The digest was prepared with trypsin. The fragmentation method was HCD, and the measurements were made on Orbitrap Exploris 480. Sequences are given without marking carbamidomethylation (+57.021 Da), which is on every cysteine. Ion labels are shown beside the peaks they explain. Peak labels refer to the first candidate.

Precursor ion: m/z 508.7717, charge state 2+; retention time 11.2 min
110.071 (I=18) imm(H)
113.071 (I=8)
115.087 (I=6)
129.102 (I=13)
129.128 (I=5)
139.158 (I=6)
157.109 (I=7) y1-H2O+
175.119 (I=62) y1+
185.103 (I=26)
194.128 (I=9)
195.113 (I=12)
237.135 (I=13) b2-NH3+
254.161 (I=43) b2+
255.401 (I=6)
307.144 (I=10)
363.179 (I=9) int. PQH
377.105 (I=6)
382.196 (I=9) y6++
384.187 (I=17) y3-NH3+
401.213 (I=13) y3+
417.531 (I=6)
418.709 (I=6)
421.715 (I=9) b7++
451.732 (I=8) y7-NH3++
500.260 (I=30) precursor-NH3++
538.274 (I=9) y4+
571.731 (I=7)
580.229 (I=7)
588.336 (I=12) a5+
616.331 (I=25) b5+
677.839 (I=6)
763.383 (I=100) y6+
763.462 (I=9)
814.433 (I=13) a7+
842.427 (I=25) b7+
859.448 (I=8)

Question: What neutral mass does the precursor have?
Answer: Applying (m/z − 1.00728) × 2 yields 1015.529 Da.

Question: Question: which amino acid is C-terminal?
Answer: Arginine, i.e. R.

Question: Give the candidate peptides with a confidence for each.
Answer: PRPQHPER 95%